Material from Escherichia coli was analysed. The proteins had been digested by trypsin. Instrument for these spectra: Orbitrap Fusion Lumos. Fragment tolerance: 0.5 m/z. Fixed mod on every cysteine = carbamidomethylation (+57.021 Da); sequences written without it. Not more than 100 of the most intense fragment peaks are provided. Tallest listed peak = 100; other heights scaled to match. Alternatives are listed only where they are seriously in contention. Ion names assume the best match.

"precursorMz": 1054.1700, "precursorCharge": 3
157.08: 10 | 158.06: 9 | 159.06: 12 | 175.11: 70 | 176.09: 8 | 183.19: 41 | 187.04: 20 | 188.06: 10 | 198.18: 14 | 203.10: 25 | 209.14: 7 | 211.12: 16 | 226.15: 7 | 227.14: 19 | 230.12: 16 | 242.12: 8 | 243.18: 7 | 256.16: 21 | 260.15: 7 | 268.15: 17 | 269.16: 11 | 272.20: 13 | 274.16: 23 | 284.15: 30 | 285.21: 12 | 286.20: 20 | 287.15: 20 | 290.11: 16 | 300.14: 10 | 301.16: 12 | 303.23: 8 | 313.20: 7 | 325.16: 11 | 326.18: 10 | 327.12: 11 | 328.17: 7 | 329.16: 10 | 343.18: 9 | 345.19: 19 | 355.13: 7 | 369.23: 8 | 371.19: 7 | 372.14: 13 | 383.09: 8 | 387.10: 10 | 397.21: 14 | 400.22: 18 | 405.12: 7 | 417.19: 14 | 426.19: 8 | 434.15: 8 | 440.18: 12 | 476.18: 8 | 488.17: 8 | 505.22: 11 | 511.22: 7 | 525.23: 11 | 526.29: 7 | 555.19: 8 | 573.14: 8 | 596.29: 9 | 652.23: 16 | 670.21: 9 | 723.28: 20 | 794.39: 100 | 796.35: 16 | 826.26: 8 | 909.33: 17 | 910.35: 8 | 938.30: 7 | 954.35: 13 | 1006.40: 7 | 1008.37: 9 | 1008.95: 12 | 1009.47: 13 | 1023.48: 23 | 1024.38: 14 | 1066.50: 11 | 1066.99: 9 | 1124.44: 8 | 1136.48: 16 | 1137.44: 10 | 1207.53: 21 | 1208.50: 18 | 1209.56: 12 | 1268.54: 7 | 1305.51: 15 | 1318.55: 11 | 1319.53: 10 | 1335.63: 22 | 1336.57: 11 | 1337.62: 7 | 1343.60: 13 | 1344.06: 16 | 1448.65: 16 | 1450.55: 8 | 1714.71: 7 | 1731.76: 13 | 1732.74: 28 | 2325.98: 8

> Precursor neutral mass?
Result 3159.488 Da; calc: (m/z − 1.00728) × 3.

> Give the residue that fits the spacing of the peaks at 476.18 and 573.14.
The spacing of 96.96 matches proline (P), whose residue mass is 97.05.

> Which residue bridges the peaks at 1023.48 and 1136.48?
The difference is 113.00, which corresponds to leucine or isoleucine (L/I), residue mass 113.08.

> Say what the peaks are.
[(157.08, "y1-H2O"), (159.06, "imm W"), (175.11, "y1"), (203.10, "b2"), (286.20, "y2-NH3"), (287.15, "b6²⁺"), (290.11, "b3"), (303.23, "y2"), (329.16, "b4-H2O"), (417.19, "y3-NH3"), (434.15, "y3"), (476.18, "b5"), (488.17, "y4-NH3"), (505.22, "y4"), (555.19, "b6-H2O"), (573.14, "b6"), (652.23, "y5"), (723.28, "y6"), (794.39, "y7"), (909.33, "y8"), (910.35, "y8 iso1"), (1006.40, "y9-NH3"), (1008.95, "y17²⁺"), (1023.48, "y9"), (1024.38, "y9 iso1"), (1066.50, "y18²⁺"), (1136.48, "y10"), (1137.44, "y10 iso1"), (1207.53, "y11"), (1208.50, "y11 iso1"), (1318.55, "y12-NH3"), (1319.53, "y12-NH3 iso1"), (1335.63, "y12"), (1336.57, "y12 iso1"), (1343.60, "y23²⁺"), (1448.65, "y13"), (1731.76, "y15")]

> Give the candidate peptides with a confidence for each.
MASGEPLNDDDRKPWLQALNDAAFAMQR 99%

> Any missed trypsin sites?
The number of missed sites is 1: after R12.

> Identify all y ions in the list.
y1, y2, y3, y4, y5, y6, y7, y8, y9, y10, y11, y12, y13, y15, y17, y18 and y23.

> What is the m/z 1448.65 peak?
m/z 1448.65 is identified as y13, representing the last 13 residues (LQALNDAAFAMQR), charge 1+.